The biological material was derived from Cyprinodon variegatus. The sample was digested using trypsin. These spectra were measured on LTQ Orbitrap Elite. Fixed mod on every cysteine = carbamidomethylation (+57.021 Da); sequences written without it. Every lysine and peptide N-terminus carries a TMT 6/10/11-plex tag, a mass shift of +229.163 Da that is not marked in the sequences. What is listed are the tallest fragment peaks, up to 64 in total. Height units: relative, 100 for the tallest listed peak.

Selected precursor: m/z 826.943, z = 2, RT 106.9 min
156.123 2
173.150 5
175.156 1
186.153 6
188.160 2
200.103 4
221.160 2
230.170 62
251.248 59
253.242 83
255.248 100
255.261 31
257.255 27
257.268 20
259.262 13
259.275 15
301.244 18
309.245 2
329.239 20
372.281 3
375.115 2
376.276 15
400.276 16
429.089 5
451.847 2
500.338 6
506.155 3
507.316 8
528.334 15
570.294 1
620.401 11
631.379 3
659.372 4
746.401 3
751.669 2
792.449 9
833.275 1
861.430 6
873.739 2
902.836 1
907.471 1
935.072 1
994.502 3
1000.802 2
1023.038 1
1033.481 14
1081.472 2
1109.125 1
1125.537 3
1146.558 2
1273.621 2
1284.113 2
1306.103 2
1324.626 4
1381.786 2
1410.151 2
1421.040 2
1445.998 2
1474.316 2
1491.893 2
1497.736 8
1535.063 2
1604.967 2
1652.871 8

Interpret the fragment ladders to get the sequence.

Taking the precursor at m/z 826.943 with its charge of 2+, we get a neutral mass of 1651.871 Da.

y ladder from the C-terminus, baseline water + proton = 19.018:
y1 376.276: +357.258 = K(+229.16)
y2 507.316: +131.040 = M
y3 620.401: +113.085 = L/I
y5 792.449: +172.048 = a gap (could be D + G, in either order)
y6 907.471: +115.022 = D
y7 994.502: +87.031 = S
y8 1125.537: +131.035 = M
y10 1324.626: +199.089 = a gap (could be A + Q, in either order)
Subtract the last y ion from the whole peptide (MH+): 328.25 = V with the terminal +229.16

b series | from N-terminus | start H+ (1.007):
b1 329.239: +328.232 = V with the terminal +229.16
b2 400.276: +71.037 = A
b3 528.334: +128.058 = Q
b4 659.372: +131.038 = M
b5 746.401: +87.029 = S
b6 861.430: +115.029 = D
b8 1033.481: +172.051 = a gap (could be D + G, in either order)
b9 1146.558: +113.077 = L/I
Remaining mass between the last b ion and MH+ - H2O: 488.31 = a gap (could be K(+229.16) + M, in either order)

From these steps alone: VAQMSD(172.051 Da)LMK. L stands for leucine or isoleucine, which have the same mass.

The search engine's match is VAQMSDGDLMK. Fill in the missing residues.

172.051: GD, 172.048 by calculation
The peptide's calculated mass is 1651.868 Da.

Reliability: high, 99%
Assignments: tag ion 230.17; a1 301.24; b1 329.24; a2 372.28; SDGD internal 375.12; y1 376.28; b2 400.28; a3 500.34; y2 507.32; b3 528.33; y3 620.40; a4 631.38; b4 659.37; b5 746.40; y5 792.45; b6 861.43; y6 907.47; y7 994.50; b8 1033.48; y8 1125.54; b9 1146.56; y10 1324.63; precursor 1652.87